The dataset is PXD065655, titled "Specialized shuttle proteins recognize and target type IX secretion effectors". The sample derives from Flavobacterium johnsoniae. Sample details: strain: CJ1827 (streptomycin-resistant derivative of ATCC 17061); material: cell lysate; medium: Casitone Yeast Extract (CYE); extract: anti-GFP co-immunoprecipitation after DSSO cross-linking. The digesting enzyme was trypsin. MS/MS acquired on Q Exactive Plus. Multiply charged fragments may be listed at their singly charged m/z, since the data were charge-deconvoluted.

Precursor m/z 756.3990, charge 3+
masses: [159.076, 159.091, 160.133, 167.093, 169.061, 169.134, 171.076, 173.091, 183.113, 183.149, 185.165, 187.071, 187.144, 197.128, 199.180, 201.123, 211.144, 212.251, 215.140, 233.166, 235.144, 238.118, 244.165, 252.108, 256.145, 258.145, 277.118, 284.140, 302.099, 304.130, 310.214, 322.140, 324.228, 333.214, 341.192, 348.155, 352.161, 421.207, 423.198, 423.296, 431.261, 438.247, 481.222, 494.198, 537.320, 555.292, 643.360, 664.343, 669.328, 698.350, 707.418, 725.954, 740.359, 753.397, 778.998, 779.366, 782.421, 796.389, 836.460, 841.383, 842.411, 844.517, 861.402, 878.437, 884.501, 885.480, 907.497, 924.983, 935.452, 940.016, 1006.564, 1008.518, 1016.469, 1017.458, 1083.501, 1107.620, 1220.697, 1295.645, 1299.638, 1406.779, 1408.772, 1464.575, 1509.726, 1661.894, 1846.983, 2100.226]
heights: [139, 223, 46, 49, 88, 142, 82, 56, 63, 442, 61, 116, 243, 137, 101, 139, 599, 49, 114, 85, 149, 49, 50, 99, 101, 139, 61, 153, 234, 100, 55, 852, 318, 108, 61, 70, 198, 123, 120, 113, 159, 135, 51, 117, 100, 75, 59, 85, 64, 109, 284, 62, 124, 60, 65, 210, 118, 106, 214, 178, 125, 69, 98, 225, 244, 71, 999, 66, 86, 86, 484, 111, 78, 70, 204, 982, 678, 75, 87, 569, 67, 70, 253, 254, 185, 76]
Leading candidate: TGYVAGGPSAWLTVAEGIVH[Carbamidomethyl]PK (fairly high)
Formula: C104H159N27O30
Bond coverage: 14 of 21
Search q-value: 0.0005
Residues the ladder does not order: T1-G2, A5-G7, P8-A10, G17-I18, P21-K22
Labelled peaks:
ion	m/z
y2	244.165
y3	438.247
y4	537.320
y6	707.418
y7	836.460
y8	907.497
y9	1006.564
y10	1107.620
y11	1220.697
y12	1406.779
y15	1661.894
y18	1846.983
b2	159.076
b3	322.140
b4	421.207
b10	861.402
b3-H2O	304.130
internal EG-H2O	169.061
internal TV-H2O	183.113
internal EG	187.071
internal LT-CO	187.144
internal LT-H2O	197.128
internal TV	201.123
internal LT	215.140
internal PSAWL	555.292
imm W	159.091